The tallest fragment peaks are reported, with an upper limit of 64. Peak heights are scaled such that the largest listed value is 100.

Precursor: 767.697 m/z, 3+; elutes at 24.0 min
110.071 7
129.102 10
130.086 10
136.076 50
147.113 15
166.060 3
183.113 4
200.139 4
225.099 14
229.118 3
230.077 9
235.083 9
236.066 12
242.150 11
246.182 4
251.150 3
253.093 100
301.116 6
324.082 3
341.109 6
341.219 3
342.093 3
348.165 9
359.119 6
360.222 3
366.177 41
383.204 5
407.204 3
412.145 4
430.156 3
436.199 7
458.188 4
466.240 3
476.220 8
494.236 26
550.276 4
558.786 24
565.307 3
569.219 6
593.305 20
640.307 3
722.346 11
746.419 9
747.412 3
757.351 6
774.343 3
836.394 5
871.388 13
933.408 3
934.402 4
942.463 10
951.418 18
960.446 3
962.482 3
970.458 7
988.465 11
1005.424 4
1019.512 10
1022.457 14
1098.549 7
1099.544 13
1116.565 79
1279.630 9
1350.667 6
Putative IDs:
1. DHLQVENDAYPGTDRTENVK	high
Mods: none
Molecular formula: C96H149N29O37
Calculated monoisotopic mass: 2300.0669 Da
Intensity explained: 82%
Cleavages seen: 14 of 19
Explained peaks: y1 = 147.11, y2 = 246.18, y3 = 360.22, y6 = 746.42, y9 = 1019.51, y10 = 1116.57, y10(2+) = 558.79, y11 = 1279.63, y12 = 1350.67, b2 = 253.09, b3 = 366.18, b4 = 494.24, b5 = 593.31, b6 = 722.35, b7 = 836.39, b8 = 951.42, b9 = 1022.46, y1-H2O = 129.10, y1-NH3 = 130.09, y10-H2O = 1098.55, y10-NH3 = 1099.54, y10-NH3(2+) = 550.28, b2-H2O = 235.08, b3-H2O = 348.17, b8-H2O = 933.41, b9-NH3 = 1005.42, a2 = 225.10, a4 = 466.24, a5 = 565.31, internal VE = 229.12, internal ND = 230.08, internal LQ = 242.15, internal HL = 251.15, internal NDA = 301.12, internal END-H2O = 341.11, internal LQV = 341.22, internal END = 359.12, internal ENDA = 430.16, internal VEND = 458.19, immonium H = 110.07, immonium Y = 136.08

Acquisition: Sample details: run type: standard. Ion dissociation was performed by HCD. Origin: chemical peptide synthesis.